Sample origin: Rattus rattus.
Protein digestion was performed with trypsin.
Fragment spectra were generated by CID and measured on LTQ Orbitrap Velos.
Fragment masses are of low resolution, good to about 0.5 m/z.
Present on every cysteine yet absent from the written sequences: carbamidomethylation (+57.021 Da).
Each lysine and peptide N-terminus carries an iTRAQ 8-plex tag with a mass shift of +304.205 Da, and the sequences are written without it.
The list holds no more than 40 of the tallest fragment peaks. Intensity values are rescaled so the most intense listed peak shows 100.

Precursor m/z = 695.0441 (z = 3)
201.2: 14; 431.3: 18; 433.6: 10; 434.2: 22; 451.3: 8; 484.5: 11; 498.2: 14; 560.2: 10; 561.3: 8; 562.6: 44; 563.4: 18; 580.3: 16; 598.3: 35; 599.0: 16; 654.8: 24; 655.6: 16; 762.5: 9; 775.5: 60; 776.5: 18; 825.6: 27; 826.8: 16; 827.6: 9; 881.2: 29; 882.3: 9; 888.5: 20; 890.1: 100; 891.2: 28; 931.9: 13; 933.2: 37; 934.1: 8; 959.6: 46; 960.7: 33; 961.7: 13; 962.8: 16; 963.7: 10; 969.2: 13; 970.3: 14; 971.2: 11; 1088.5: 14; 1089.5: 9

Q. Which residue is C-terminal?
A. That is arginine (R).

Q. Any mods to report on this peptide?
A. No reportable modification.

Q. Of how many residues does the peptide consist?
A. 12 residues.

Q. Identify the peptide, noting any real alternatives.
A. EKEEALSQEQQR (prob. 0.99)

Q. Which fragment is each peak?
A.
y3: 431.3
b1: 434.2
y4: 560.2
b5++: 598.3
b6++: 654.8
b8++: 762.5
y6: 775.5
y6 isotope: 776.5
y11++: 825.6
y7: 888.5
y8: 959.6
y8 isotope: 960.7
y9: 1088.5
y9 isotope: 1089.5

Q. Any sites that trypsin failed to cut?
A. 1, on the C-terminal side of K2.